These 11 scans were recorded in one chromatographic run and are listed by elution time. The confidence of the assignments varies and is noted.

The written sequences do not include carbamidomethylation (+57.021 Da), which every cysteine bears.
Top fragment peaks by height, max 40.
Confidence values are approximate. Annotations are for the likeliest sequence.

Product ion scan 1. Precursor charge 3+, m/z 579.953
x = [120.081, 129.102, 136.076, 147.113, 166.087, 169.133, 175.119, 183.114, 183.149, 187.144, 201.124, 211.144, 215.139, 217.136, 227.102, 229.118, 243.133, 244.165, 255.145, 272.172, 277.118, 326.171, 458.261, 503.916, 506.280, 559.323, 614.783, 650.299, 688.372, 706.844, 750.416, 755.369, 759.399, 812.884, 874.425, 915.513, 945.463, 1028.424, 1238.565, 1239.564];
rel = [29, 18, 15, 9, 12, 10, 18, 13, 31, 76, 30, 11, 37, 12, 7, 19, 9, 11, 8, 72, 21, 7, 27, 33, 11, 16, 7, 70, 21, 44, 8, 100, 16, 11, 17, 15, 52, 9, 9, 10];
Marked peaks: 175.12: y1 | 272.17: y2 | 614.78: y9++ | 650.30: y10++ | 706.84: y11++ | 755.37: y12++ | 503.92: y12+++ | 812.88: y13++ | 229.12: b2 | 326.17: b3 | 255.15: y2-NH3 | 201.12: a2 | 183.15: internal-PL-CO | 211.14: internal-PL | 227.10: internal-EP | 136.08: immonium Y
Peptide candidates:
  IDPLAERDTYYEPR (secure, 99%)
Bond coverage: 7 of 13 | Termini: one end was not made by the enzyme | Order not fixed by the main ion series: E6-E12

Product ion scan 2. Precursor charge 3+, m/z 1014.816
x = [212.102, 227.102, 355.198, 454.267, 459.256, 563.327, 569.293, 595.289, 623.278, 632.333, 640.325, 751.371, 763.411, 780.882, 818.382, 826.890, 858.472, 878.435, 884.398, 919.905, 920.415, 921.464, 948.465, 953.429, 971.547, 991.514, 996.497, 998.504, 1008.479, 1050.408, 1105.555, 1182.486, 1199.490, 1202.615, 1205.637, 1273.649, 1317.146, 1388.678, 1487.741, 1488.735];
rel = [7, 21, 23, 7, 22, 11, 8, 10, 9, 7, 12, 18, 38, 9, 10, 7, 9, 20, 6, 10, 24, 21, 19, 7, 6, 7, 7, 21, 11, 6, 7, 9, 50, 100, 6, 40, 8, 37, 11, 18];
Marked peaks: 563.33: y5 | 763.41: y7 | 878.44: y8 | 991.51: y9 | 1105.56: y10 | 1202.62: y11 | 1273.65: y12 | 1388.68: y13 | 1487.74: y14 | 921.46: y17++ | 623.28: b5 | 751.37: b6 | 953.43: b8 | 1199.49: b10 | 826.89: b14++ | 884.40: b15++ | 919.91: b16++ | 1182.49: b10-NH3 | 818.38: b14-NH3++ | 1008.48: p-NH3+++ | 212.10: internal-PN | 227.10: internal-PE | 355.20: internal-PEK | 454.27: internal-PEKV | 569.29: internal-PEKVD | 640.33: internal-PEKVDA | 920.42: b16++ isotope | 1488.74: y14 isotope
Peptide candidates:
  LEENHKSDMDPEKVDAPNLDAEGAFIR as its M+2 isotope (secure, 99%)
Bond coverage: 13 of 26 | Order not fixed by the main ion series: L1-H5, S7-D8, M9-D10, P11-K13, A21-E22, G23-R27

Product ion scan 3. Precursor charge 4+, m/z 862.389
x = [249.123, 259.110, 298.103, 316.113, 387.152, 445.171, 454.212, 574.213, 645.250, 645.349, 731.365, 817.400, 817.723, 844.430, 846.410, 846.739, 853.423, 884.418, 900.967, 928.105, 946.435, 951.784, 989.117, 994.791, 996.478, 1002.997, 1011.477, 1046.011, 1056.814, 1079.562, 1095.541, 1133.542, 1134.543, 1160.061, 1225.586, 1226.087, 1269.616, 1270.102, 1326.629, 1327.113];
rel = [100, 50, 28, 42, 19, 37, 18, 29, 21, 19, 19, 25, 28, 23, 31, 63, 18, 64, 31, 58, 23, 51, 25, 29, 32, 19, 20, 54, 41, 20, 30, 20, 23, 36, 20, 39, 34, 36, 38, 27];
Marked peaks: 454.21: y3 | 996.48: y8 | 1133.54: y9 | 1046.01: y17++ | 1095.54: y18++ | 1160.06: y19++ | 1225.59: y20++ | 817.40: y20+++ | 846.41: y21+++ | 1326.63: y22++ | 259.11: b2-H2O | 445.17: b4-H2O | 574.21: b5-H2O | 645.25: b6-H2O | 249.12: a2 | 298.10: internal-GEE-H2O | 316.11: internal-GEE | 387.15: internal-QEE | 846.74: y21+++ isotope | 1134.54: y9 isotope | 1226.09: y20++ isotope
Peptide candidates:
  EFGEEAMN[Deamidated]SMEVSQEEKDKLHAQLTECFK as its M+1 isotope (uncertain, 60%)
  EFGEEAMNSMEVSQEEKDKLHAQLTECFK as its M+2 isotope (outside chance, 30%)
The 1 Da shift has two readings: isotope or deamidation.
Protein's organism: Nematostella vectensis

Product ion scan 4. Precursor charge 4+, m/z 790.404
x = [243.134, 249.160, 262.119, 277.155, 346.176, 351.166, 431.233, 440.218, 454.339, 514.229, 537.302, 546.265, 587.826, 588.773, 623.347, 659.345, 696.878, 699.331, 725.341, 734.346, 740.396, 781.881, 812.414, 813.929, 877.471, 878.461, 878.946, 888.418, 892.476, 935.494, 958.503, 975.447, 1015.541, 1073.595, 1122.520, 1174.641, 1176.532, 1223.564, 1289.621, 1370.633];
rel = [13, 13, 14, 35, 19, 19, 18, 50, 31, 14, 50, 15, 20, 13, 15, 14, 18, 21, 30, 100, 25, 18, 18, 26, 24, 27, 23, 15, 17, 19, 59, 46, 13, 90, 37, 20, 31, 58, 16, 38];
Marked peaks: 877.47: y8 | 1073.60: y10 | 537.30: y10++ | 1174.64: y11 | 587.83: y11++ | 623.35: y12++ | 696.88: y13++ | 740.40: y14++ | 813.93: y15++ | 1176.53: b12 | 588.77: b12++ | 1289.62: b13
Peptide candidates:
  SSTTTPSKGEAEILEFSFATPVSSGETIKR as its M+1 isotope (probable, 90%)
Bond coverage: 9 of 29 | Protein's organism: Nematostella vectensis | Order not fixed by the main ion series: S1-E12, L14-E15, P21-V22, S23-R30

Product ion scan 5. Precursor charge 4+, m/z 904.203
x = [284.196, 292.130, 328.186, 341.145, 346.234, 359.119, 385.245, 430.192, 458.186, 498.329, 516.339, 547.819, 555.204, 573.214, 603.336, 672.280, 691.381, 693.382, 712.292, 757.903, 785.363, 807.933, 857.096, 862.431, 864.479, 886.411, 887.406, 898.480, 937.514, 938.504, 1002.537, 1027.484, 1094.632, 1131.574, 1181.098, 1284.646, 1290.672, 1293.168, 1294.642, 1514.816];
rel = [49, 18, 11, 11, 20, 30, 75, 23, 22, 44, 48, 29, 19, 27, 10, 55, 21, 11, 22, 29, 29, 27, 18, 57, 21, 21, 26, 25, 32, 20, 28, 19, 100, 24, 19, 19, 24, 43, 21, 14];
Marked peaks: 1094.63: y10 | 547.82: y10++ | 693.38: y12++ | 1514.82: y13 | 757.90: y13++ | 937.51: y16++ | 1293.17: y22++ | 862.43: y22+++ | 359.12: b4 | 458.19: b5 | 573.21: b6 | 672.28: b7 | 785.36: b8 | 1027.48: b10 | 603.34: y11-NH3++ | 1284.65: y22-NH3++ | 555.20: b6-H2O | 430.19: a5 | 292.13: internal-YQ | 328.19: internal-DVI | 341.15: internal-PQD | 712.29: internal-PQDNQE
Peptide candidates:
  GGEDVDVIIEPQDNQEFLVEYQPVNTGKHTIK as its M+2 isotope (probable, 85%)
Bond coverage: 10 of 31 | Protein's organism: Nematostella vectensis | Order not fixed by the main ion series: G1-D4, I9-E10, P11-E16, F17-V19, Y21-Q22, P23-K32

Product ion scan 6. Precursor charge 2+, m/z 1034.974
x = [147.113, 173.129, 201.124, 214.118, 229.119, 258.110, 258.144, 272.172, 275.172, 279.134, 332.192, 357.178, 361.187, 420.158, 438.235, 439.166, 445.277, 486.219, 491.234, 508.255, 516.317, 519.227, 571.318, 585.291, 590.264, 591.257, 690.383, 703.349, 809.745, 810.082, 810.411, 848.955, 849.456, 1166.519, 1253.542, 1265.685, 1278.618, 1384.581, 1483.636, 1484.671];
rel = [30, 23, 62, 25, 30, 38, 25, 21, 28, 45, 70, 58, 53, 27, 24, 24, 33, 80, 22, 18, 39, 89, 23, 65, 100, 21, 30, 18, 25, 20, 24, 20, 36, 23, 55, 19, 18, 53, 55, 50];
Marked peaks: 147.11: y1 | 275.17: y2 | 438.24: y3 | 1166.52: y9 | 1253.54: y10 | 1384.58: y11 | 229.12: b2 | 357.18: b3 | 486.22: b4 | 585.29: b5 | 1483.64: b13 | 258.14: y2-NH3 | 201.12: a2
Peptide candidates:
  DLQEVVMSAEHDEFYQK as its M+1 isotope (secure, 99%)
Bond coverage: 11 of 16 | Protein's organism: Nematostella vectensis | Order not fixed by the main ion series: D1-L2, A9-E13

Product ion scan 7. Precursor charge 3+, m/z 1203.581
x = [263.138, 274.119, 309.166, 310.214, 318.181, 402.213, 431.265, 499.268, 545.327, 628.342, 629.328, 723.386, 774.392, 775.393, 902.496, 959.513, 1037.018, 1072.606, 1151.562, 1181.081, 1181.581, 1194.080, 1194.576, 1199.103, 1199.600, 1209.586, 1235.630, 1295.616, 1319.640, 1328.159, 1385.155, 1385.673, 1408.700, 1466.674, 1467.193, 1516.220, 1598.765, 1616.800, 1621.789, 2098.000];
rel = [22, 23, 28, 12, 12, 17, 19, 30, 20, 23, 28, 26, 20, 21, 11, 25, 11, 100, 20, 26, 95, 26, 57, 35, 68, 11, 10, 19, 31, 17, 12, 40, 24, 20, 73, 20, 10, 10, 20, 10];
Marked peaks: 723.39: y7 | 1616.80: y14 | 1037.02: y18++ | 1199.60: y21++ | 1328.16: y23++ | 1385.67: y24++ | 1467.19: y25++ | 1621.79: y28++ | 1385.16: b23++ | 1516.22: b25++ | 1598.77: y14-H2O | 1319.64: y23-NH3++ | 310.21: internal-PIV
Peptide candidates:
  GCFPIVYDQEPLDN[Deamidated]VLEEHDQRLDFALGMGK as its M+2 isotope (uncertain, 60%)
  GCFPIVYDQEPLDNVLEEHDQRLDFALGMGK as its M+3 isotope (outside chance, 25%)
The 1 Da shift has two readings: isotope or deamidation.
Protein's organism: Nematostella vectensis

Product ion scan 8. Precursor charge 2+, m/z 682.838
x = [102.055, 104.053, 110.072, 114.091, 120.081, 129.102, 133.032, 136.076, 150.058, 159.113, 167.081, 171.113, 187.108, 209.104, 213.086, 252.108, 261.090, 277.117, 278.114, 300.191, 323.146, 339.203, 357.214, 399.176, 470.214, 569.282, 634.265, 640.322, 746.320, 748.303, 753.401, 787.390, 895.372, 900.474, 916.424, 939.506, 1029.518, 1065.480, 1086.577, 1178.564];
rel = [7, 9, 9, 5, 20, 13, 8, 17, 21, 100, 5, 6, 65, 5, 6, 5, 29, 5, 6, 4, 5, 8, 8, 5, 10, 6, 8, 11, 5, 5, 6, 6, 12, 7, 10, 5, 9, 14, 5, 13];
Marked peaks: 150.06: y1 | 634.27: y5 | 748.30: y6 | 895.37: y7 | 1065.48: y9 | 1178.56: y10 | 187.11: b2 | 300.19: b3 | 357.21: b4 | 939.51: b9 | 1086.58: b10 | 261.09: y2-H2O | 339.20: b4-H2O | 159.11: a2 | 171.11: internal-LG | 209.10: internal-HA | 252.11: internal-NH | 277.12: internal-FE | 323.15: internal-NHA | 399.18: internal-FNH | 470.21: internal-FNHA | 102.06: immonium E | 104.05: immonium M | 110.07: immonium H | 120.08: immonium F
Peptide candidates:
  SVLGLFNHAFEM (secure, 99%)
Bond coverage: 9 of 11 | Protein's organism: Nematostella vectensis | Termini: one end was not made by the enzyme | Order not fixed by the main ion series: S1-V2, H8-A9

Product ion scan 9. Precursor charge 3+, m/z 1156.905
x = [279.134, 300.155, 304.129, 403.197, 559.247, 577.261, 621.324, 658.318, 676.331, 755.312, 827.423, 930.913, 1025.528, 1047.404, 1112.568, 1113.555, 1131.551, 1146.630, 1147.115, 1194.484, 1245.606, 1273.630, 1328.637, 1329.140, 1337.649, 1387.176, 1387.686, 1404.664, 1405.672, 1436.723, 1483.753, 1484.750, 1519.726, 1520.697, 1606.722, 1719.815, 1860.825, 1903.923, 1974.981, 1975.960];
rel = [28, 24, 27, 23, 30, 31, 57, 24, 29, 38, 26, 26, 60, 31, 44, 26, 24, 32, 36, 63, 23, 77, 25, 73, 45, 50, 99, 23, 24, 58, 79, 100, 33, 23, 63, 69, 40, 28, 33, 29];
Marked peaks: 827.42: y6 | 1025.53: y8 | 1112.57: y9 | 1404.66: y11 | 1606.72: y13 | 1719.82: y14 | 1903.92: y16 | 1974.98: y17 | 1273.63: y23++ | 1337.65: y24++ | 1387.18: y25++ | 1436.72: y26++ | 1328.64: y24-H2O++ | 1329.14: y24-NH3++ | 304.13: b3-H2O | 577.26: b6-H2O | 676.33: b7-H2O | 1387.69: y25++ isotope | 1405.67: y11 isotope
Peptide candidates:
  FSSSSVVVQGGSQEIAAILSDEYSPTFKEEFK as its M+2 isotope (probable, 90%)
Bond coverage: 12 of 31 | Protein's organism: Nematostella vectensis | Order not fixed by the main ion series: F1-V6, G10-I15, A17-I18, S20-D21, E22-Y23, P25-T26, F27-K32

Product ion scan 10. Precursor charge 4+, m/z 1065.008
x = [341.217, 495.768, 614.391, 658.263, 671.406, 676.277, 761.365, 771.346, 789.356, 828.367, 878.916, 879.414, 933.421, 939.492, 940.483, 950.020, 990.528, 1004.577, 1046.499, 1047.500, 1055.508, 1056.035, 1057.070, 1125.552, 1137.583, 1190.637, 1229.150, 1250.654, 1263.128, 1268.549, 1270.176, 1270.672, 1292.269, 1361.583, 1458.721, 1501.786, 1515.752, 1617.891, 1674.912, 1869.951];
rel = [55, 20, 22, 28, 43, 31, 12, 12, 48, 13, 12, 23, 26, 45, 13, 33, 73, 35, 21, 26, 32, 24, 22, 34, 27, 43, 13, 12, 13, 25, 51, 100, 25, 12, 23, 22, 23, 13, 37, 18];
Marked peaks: 990.53: y9 | 495.77: y9++ | 1137.58: y10 | 1263.13: y22++
Peptide candidates:
  IGLVGGSDQCKVEEQMGGEDVTKLYDYFFPENGLVAYK as its M+1 isotope (uncertain, 45%)
  IGLVGGSDQ[Deamidated]CKVEEQMGGEDVTKLYDYFFPENGLVAYK (outside chance, 10%)
  IGLVGGSDQCKVEEQ[Deamidated]MGGEDVTKLYDYFFPENGLVAYK (outside chance, 5%)
The 1 Da shift has two readings: isotope or deamidation.

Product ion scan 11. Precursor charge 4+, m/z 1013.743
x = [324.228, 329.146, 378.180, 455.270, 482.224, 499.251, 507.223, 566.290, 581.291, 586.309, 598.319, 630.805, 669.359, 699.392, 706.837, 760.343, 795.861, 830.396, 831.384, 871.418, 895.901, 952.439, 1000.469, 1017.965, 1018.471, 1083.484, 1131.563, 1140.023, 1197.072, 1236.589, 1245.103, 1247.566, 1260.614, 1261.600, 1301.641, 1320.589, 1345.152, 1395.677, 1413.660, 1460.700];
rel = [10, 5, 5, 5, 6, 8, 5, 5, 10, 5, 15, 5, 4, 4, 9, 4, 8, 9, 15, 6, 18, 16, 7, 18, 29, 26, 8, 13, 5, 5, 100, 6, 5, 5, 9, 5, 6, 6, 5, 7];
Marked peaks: 378.18: y3 | 507.22: y4 | 1320.59: y11 | 760.34: y13++ | 795.86: y14++ | 831.38: y15++ | 895.90: y16++ | 952.44: y17++ | 1017.97: y18++ | 1083.48: y19++ | 1140.02: y20++ | 1245.10: y22++ | 830.40: y22+++ | 1301.64: y23++ | 1345.15: y24++ | 1395.68: y25++ | 499.25: b5 | 598.32: b6 | 669.36: b7 | 871.42: b9 | 1018.47: b10 | 1131.56: b11 | 1260.61: b12 | 1236.59: y22-NH3++ | 482.22: b5-NH3 | 581.29: b6-NH3 | 1000.47: b10-H2O | 324.23: internal-LPL | 329.15: internal-VDN | 455.27: internal-PLLM | 586.31: internal-PLLMM | 699.39: internal-PLLMMI
Peptide candidates:
  AVVDNVADSFLETSLPLLMMIEAAQAGNEREVEECAK as its M+2 isotope (secure, 99%)
Bond coverage: 21 of 36 | Protein's organism: Nematostella vectensis | Order not fixed by the main ion series: A1-N5, D8-S9, P16-L17, Q25-A26, G27-E33, C35-K37

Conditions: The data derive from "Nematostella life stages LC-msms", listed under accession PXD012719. The sample comes from Nematostella vectensis. Peptides were generated by digestion with trypsin. Tandem mass spectra were obtained on Q Exactive by means of HCD fragmentation.